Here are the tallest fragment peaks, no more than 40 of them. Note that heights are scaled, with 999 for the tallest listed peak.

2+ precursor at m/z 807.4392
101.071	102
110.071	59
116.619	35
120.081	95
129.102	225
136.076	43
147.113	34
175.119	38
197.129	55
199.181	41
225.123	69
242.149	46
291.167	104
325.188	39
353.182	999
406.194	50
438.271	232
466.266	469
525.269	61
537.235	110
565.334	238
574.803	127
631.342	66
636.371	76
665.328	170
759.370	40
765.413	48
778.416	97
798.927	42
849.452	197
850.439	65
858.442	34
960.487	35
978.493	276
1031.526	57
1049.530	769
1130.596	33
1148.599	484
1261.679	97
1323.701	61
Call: (pyro)-QLQIVAEAIKMDSGK, probability 0.90
Mass error: +8.9 ppm; Share of listed intensity explained: 92%; Protein match: OmpA/MotB domain protein (Amuc_0682, B2UPY4); Residues: 344-358; Taxon: Akkermansia muciniphila; Precursor neutral mass: 1612.864 Da; Order not shown by the fragments: Q1-L2, S13-G14
Labelled peaks: 101.071 -> imm(Q), 129.102 -> y1-H2O, 147.113 -> y1, 197.129 -> a2, 225.123 -> b2, 242.149 -> int LQ, 291.167 -> y3, 325.188 -> a3, 353.182 -> b3, 406.194 -> y4, 438.271 -> a4, 466.266 -> b4, 525.269 -> y10^2, 537.235 -> y5, 565.334 -> b5, 574.803 -> y11^2, 631.342 -> y12^2, 636.371 -> b6, 665.328 -> y6, 765.413 -> b7, 778.416 -> y7, 849.452 -> y8, 960.487 -> y9-H2O, 978.493 -> y9, 1031.526 -> y10-H2O, 1049.530 -> y10, 1130.596 -> y11-H2O, 1148.599 -> y11, 1261.679 -> y12, 1323.701 -> b12

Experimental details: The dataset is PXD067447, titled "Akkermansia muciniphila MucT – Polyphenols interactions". Sample: Akkermansia muciniphila ATCC BAA-835. Recorded for this sample: strain: MucT (ATCC BAA-835); material: cells; medium: basal medium; treatment: vehicle control; time: 21 h. Digestion: trypsin. Instrument: Orbitrap Exploris 480 (fragmentation by HCD).